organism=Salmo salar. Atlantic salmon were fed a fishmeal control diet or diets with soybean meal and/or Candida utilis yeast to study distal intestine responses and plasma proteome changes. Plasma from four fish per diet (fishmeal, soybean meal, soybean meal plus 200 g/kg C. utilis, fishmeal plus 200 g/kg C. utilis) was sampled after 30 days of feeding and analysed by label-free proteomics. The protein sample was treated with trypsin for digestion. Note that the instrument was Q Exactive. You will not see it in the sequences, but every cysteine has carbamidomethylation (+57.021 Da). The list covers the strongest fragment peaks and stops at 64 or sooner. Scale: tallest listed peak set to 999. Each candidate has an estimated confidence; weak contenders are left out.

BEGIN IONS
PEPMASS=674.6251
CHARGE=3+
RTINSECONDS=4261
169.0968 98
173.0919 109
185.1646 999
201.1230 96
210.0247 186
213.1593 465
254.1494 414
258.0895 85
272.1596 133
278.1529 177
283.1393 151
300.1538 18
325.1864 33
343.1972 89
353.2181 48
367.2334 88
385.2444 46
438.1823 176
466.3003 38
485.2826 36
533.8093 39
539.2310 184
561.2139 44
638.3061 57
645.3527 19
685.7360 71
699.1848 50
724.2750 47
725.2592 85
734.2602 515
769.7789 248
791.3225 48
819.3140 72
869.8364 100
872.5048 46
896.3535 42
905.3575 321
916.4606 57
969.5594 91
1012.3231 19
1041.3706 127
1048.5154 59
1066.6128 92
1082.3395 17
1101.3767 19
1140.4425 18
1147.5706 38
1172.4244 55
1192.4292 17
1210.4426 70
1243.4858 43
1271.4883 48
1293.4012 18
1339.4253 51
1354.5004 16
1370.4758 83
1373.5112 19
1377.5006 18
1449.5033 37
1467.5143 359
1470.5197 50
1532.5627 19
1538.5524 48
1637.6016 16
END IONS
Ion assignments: 169.10: internal-AP, 173.09: internal-AT, 185.16: a2, 201.12: internal-TV, 213.16: b2, 254.15: internal-VAT-H2O, 258.09: internal-PC, 272.16: internal-VAT, 278.15: y2, 343.20: internal-ATVA, 367.23: b4-H2O, 385.24: b4, 438.18: y3, 466.30: b5-H2O, 539.23: y4, 638.31: y5, 685.74: y11 2+, 699.18: internal-PCCSGD[Cation:Na], 725.26: y12-H2O 2+, 734.26: y12 2+, 769.78: y13 2+, 819.31: y14 2+, 869.84: y15 2+, 896.35: y16-H2O 2+, 905.36: y16 2+, 1192.43: y10-H2O, 1210.44: y10, 1449.50: y12-H2O, 1467.51: y12, 1538.55: y13
Candidate sequences:
  IVATVAPCCSGDMVTCMK + a sodium ion in place of a proton (+21.982 Da) (site open) | 90%
Neutral mass: 2020.853 Da